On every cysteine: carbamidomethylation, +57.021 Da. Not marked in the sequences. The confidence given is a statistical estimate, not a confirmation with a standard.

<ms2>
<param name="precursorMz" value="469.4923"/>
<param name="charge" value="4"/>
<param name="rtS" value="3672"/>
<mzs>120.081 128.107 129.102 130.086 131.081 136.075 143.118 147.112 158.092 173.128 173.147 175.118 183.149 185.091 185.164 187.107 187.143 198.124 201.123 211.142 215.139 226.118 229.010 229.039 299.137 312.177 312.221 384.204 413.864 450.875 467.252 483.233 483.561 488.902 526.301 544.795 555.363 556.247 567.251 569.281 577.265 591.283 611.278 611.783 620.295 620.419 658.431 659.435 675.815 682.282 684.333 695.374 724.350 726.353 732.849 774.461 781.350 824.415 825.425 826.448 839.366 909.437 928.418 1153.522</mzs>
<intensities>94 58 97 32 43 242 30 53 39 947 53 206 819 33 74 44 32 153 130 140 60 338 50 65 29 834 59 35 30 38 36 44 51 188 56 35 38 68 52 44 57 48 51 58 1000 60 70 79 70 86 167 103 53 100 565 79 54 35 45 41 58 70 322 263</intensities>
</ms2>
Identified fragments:
620.295 → y10++
173.128 → a2
312.177 → y2
183.149 → internal-IP-CO
732.849 → y12++
226.118 → internal-PQ
175.118 → y1
488.902 → y12+++
198.124 → internal-PQ-CO
211.142 → internal-IP
201.123 → b2
120.081 → imm. F
675.815 → y11-NH3++
556.247 → y4
839.366 → y7
611.783 → y10-NH3++
158.092 → y1-NH3
413.864 → y10+++
Best match: SIPIPQPFRPADEDHR - 99%
Chemical formula: C83H127N25O25
Calculated monoisotopic mass: 1873.9435 Da
Precursor error: -1.8 ppm
Explained intensity: 64%
Observed mass: 1873.940 Da

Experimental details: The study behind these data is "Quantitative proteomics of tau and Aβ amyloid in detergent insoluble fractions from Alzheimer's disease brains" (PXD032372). Source organism: Homo sapiens. Conditions of this sample: material: frontal cortex; clinical group: Alzheimer's disease. Digested with trypsin. Mass spectrometer Orbitrap Eclipse, fragmentation HCD.